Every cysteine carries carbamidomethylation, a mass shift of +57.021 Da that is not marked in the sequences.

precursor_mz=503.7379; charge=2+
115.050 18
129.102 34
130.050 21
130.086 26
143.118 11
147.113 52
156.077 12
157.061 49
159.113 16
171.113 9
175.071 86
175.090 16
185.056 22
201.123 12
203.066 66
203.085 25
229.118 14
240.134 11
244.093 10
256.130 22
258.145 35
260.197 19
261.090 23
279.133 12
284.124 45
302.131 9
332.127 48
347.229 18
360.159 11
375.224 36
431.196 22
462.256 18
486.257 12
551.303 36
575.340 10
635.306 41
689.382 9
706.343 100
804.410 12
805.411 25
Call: SDDNLDSLK (prob. 99%)
Elemental formula: C40H67N11O19; Precursor error: -0.2 ppm; Share of listed intensity explained: 35%; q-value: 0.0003; Neutral mass: 1005.461 Da
What each peak is: 129.102 = y1-H2O+, 130.086 = y1-NH3+, 147.113 = y1+, 175.071 = a2+, 185.056 = b2-H2O+, 203.066 = b2+, 260.197 = y2+, 347.229 = y3+, 462.256 = y4+, 575.340 = y5+, 689.382 = y6+, 804.410 = y7+

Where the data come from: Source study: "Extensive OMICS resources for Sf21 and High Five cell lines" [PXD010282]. The study covers Spodoptera frugiperda and Trichoplusia ni. The sample: strain: Sf21; material: cells; extract: tryptic peptides, high pH reversed-phase prefractionated; method: MaxQuant Andromeda peak list, HCD FTMS. The protease used was trypsin. Multiply charged fragments may be listed at their singly charged m/z, since the data were charge-deconvoluted.